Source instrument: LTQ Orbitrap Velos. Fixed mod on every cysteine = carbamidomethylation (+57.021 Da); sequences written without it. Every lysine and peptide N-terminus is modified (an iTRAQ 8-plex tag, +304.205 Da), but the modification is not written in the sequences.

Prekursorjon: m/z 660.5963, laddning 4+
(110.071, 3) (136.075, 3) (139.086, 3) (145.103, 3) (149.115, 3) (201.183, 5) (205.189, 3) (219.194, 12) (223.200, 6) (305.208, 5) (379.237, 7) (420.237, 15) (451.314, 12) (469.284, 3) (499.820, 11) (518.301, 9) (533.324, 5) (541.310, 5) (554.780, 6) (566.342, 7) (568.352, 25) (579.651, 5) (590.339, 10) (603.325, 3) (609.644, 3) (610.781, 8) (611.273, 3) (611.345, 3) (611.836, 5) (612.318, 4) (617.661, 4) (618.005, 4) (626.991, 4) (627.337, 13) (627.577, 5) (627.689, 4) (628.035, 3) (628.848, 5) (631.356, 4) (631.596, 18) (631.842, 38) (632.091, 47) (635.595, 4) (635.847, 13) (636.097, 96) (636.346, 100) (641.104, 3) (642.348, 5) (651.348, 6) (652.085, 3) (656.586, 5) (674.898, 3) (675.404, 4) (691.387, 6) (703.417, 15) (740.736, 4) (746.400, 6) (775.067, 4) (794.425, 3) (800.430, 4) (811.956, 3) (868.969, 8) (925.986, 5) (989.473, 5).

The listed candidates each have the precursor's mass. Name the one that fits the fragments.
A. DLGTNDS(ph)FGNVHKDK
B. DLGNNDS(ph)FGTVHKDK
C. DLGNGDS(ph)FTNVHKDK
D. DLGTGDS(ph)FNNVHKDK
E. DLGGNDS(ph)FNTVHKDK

Option: A; peptide: DLGTNDS(ph)FGNVHKDK.

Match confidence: near certain
Peak assignments:
451.314: y1
566.342: y2
499.820: y3 2+
568.352: y4 2+
379.237: y4 3+
674.898: y6 2+
703.417: y7 2+
469.284: y7 3+
518.301: y8 3+
612.318: y10 3+
420.237: b1
533.324: b2
590.339: b3
691.387: b4
868.969: y10-H3PO4 2+
925.986: y11-H3PO4 2+
989.473: b7-H3PO4
636.097: precursor-H3PO4 4+
110.071: H immonium
305.208: whole tag
636.346: precursor-H3PO4 4+ isotope
675.404: y6 2+ isotope